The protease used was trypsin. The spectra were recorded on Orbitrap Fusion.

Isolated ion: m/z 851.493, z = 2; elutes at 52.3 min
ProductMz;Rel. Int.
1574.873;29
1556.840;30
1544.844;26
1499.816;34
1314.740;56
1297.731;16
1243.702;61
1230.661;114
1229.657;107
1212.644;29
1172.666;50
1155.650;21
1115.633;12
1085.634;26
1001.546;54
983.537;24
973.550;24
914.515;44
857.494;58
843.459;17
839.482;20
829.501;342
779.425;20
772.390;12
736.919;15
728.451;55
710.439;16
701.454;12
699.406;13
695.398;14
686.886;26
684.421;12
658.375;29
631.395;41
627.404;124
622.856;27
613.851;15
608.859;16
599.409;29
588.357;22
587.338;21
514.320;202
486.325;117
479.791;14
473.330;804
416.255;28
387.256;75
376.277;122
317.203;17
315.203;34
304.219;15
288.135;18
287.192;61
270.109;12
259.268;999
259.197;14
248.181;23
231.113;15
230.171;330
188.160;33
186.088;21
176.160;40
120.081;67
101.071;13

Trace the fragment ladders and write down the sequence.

The precursor, m/z 851.493 with charge state 2+, has neutral mass 1700.971 Da.

y ions: C-terminus first, starting mass water plus a proton (19.018):
y1 376.277: +357.259 = K(+229.16)
y2 473.330: +97.053 = P
y3 588.357: +115.027 = D
Intact peptide (MH+) less the final y ion: 1113.62 = a stretch that the mass alone does not identify

b-ion ladder, read starting at the N-terminus, from a single proton (1.007):
b1 287.192: +286.185 = G with the terminal +229.16
b3 514.320: +227.128 = a gap that could be A + R, or L/I + N, or Q + V
b4 627.404: +113.084 = L/I
b5 728.451: +101.047 = T
b6 857.494: +129.043 = E
b7 914.515: +57.021 = G
b8 1001.546: +87.031 = S
b10 1229.657: +228.111 = a gap that could be D + L/I, or E + V, or M + P
Delta mass, final b ion to full peptide (MH+ minus water): 454.31 = a gap that could be K(+229.16) + P

Across the two ladders, b 1001.546 to the complement of y 588.357: 113.08 = L/I

What the steps support is (+229.16)-G(227.128 Da)LTEGSLDPK(+229.16); they leave the rest open. Read L as L or I.

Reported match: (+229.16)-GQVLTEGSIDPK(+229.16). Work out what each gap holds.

227.128: QV, 227.127 by calculation
Calculated mass 1700.971 Da; observed 1700.971 Da.

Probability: 99%
What each peak is: [(376.277, "y1"), (473.330, "y2"), (588.357, "y3"), (287.192, "b1"), (514.320, "b3"), (627.404, "b4"), (728.451, "b5"), (857.494, "b6"), (914.515, "b7"), (1001.546, "b8"), (1229.657, "b10"), (684.421, "y4-NH3"), (710.439, "b5-H2O"), (839.482, "b6-H2O"), (983.537, "b8-H2O"), (1212.644, "b10-NH3"), (259.197, "a1"), (387.256, "a2"), (486.325, "a3"), (599.409, "a4"), (829.501, "a6"), (973.550, "a8"), (101.071, "Imm-Q"), (230.171, "cleaved tag"), (1230.661, "b10 M+1")]